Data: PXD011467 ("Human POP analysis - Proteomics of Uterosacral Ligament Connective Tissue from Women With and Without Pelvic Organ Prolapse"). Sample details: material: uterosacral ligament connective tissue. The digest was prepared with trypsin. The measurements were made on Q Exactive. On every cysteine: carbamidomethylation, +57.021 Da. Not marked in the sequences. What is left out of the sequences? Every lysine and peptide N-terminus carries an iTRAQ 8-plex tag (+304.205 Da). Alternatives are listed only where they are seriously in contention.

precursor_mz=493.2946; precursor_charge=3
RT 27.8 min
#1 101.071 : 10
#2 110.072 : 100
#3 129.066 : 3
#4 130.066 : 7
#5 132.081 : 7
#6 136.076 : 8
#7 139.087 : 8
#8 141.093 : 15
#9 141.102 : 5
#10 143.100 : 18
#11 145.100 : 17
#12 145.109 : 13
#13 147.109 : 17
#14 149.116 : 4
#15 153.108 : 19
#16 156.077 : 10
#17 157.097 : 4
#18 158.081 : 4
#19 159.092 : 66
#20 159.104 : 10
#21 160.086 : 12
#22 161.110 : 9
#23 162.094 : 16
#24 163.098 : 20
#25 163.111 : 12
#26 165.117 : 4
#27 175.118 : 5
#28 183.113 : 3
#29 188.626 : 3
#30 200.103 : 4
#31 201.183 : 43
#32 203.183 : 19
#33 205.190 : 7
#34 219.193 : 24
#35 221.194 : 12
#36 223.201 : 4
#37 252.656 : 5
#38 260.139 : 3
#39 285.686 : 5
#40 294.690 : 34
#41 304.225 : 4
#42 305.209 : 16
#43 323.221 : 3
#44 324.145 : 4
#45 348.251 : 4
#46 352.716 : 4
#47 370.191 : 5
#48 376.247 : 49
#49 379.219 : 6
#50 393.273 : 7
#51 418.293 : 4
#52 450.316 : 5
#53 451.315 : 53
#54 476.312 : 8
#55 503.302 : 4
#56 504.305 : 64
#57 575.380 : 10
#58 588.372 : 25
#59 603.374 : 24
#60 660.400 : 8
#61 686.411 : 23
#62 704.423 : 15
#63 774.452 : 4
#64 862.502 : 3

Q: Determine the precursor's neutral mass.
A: The m/z less the proton mass (1.00728), all multiplied by 3, is 1476.862 Da.

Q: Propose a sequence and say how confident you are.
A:
  AQVTWHK: 99%

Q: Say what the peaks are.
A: imm. Q 101.071 | imm. H 110.072 | imm. W 159.092 | y2 2+ 294.690 | whole tag 305.209 | internal WH 324.145 | a1 348.251 | b1 376.247 | y3-NH3 2+ 379.219 | y1 451.315 | a2 476.312 | b2 504.305 | a3 575.380 | y2 588.372 | b3 603.374 | b4-H2O 686.411 | b4 704.423 | y3 774.452